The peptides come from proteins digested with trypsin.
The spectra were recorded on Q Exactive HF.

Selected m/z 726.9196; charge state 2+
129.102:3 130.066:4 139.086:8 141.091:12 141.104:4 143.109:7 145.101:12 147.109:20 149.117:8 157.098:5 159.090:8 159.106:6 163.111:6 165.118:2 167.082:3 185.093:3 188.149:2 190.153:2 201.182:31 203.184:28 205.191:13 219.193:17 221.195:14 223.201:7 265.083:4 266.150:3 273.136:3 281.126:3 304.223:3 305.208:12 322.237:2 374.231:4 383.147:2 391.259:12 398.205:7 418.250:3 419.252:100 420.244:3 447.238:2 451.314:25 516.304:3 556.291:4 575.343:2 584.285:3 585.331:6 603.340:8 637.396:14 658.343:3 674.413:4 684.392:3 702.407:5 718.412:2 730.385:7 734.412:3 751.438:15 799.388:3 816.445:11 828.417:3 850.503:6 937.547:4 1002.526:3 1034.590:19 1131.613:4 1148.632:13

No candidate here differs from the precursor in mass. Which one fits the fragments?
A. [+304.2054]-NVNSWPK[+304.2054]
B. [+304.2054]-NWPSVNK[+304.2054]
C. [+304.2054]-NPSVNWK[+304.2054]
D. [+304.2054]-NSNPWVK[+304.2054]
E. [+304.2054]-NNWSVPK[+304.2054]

Option C. Count of matched b and y ions: 4 for A, 4 for B, 12 for C, 4 for D and 4 for E.

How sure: 99%
Peak identities: 157.098: int. PS-CO; 159.090: imm W; 167.082: int. PS-H2O; 185.093: int. PS; 391.259: a1; 398.205: int. PSVN; 419.252: b1; 451.314: y1; 516.304: b2; 575.343: a3; 585.331: b3-H2O; 603.340: b3; 637.396: y2; 674.413: a4; 684.392: b4-H2O; 702.407: b4; 718.412: prec-NH3²⁺; 734.412: y3-NH3; 751.438: y3; 816.445: b5; 850.503: y4; 937.547: y5; 1002.526: b6; 1034.590: y6